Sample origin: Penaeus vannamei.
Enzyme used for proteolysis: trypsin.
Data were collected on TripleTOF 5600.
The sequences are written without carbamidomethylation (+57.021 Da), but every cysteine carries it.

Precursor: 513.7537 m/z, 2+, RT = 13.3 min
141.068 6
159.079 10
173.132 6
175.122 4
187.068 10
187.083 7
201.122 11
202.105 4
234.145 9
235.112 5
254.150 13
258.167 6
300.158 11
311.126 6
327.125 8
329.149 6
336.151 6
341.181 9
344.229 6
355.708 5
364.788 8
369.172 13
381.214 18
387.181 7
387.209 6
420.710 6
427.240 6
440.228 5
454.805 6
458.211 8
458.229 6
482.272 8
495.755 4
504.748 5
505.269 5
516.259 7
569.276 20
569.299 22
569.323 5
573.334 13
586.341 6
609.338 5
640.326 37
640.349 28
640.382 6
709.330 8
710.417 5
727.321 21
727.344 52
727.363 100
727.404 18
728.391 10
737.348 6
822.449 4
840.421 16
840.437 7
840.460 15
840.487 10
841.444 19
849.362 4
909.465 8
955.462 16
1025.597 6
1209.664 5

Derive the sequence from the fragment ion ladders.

Precursor m/z = 513.7537, charge = 2+, neutral mass = 1025.493 Da.

For the y series, read from the C-terminus and start from water plus a proton (19.018):
y2 234.145: +215.127 = a gap consistent with K + S
y3 381.214: +147.069 = F
y5 569.299: +188.085 = a gap consistent with S + T
y6 640.326: +71.027 = A
y7 727.363: +87.037 = S
y8 840.437: +113.074 = L/I
y9 955.462: +115.025 = D
The whole peptide (MH+) lies 71.04 above the last y ion, matching A

b ladder from the N-terminus, baseline proton = 1.007:
b? 187.068: +186.061 = a gap consistent with W, or A + D, or E + G
b? 300.158: +113.090 = L/I
b? 387.181: +87.023 = S
b? 458.229: +71.048 = A

Putting the steps together: ADLSA(188.085 Da)F(215.127 Da). This is not a full sequence. L is written for L/I.

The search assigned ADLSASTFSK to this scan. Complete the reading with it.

188.085 = ST (calculated 188.080)
215.127 = SK (calculated 215.127)
Its calculated mass is 1025.503 Da, and the precursor gives 1025.493.

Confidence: 0.90
Fragment ions: a2 at 159.08, b2 at 187.07, y2 at 234.15, b3 at 300.16, b4-H2O at 369.17, y3 at 381.21, b4 at 387.18, b5 at 458.23, p-H2O++ at 504.75, y5 at 569.30, y6 at 640.33, y7 at 727.36, y8-H2O at 822.45, y8 at 840.44, y9 at 955.46